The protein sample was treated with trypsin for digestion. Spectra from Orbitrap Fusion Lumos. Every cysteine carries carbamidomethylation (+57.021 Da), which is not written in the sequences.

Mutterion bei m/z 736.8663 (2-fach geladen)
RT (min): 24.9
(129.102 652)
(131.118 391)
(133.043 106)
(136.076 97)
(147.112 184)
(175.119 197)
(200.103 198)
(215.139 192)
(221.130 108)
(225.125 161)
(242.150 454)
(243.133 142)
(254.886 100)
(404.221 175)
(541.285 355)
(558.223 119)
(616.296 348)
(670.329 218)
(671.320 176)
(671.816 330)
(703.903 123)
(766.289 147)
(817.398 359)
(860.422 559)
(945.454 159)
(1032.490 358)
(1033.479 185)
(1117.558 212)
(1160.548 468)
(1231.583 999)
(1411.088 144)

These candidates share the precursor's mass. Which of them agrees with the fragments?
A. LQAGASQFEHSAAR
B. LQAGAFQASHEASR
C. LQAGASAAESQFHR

A, peptide LQAGASQFEHSAAR.

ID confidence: 99%
Peaks accounted for: y12 = 1231.583, y11 = 1160.548, b2 = 242.150, y7 = 817.398, y9 = 1032.490, y5 = 541.285, y12^2 = 616.296, y13-17^2 = 671.816, y6 = 670.329, internal QA = 200.103, y1 = 175.119, y13-18^2 = 671.320, b2-17 = 225.125, y8 = 945.454